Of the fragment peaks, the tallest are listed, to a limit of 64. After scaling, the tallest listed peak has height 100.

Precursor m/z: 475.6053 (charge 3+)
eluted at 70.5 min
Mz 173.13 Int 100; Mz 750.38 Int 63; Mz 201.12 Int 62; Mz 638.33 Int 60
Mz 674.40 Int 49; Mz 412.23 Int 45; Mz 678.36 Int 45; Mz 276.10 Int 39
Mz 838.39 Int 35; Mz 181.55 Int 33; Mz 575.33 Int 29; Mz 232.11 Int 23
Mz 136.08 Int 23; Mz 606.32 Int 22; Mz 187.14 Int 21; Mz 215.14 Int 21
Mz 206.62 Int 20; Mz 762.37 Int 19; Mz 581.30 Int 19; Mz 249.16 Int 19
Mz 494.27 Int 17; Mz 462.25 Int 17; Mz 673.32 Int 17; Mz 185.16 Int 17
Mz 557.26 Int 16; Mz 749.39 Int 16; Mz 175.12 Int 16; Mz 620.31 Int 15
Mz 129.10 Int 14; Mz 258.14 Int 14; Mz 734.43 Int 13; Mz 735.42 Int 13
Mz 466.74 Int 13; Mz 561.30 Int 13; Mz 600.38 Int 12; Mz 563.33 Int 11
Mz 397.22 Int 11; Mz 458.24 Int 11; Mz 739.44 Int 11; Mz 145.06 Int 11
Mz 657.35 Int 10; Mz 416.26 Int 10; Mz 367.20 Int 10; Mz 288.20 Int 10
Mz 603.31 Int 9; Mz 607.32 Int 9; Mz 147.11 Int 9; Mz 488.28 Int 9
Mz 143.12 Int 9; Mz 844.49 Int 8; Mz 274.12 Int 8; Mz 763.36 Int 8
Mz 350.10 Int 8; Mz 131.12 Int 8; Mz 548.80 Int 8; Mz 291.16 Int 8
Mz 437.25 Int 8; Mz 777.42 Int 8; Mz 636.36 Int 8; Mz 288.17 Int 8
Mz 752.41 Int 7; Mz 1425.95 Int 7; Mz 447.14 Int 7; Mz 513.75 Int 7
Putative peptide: APH[+57.0215]VLVLGSGVYR, 35% / [+57.0215]-APHVLVLGSGVYR, 35% / something else, 30%
Peak identities for the leading candidate: 136.08 (immonium Y), 175.12 (y1), 258.14 (internal LGS), 288.17 (b5^2), 291.16 (y5^2), 367.20 (y7-H2O^2), 437.25 (y3), 462.25 (b4), 494.27 (y4), 575.33 (b5), 581.30 (y5), 620.31 (y6-H2O), 638.33 (y6), 674.40 (b6)

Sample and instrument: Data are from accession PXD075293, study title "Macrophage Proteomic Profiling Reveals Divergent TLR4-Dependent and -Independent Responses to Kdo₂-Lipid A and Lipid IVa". The sample was taken from Mus musculus. The sample: strain: immortalized bone-marrow-derived macrophages (iBMDM); material: cells; genotype: wild type; treatment: Pam3CSK4 priming then transfected Kdo2-lipid A (double stimulation); time: 6 h priming then 24 h transfection. Protease used: trypsin. The instrument in this experiment was LTQ Orbitrap Elite; ions were fragmented by HCD.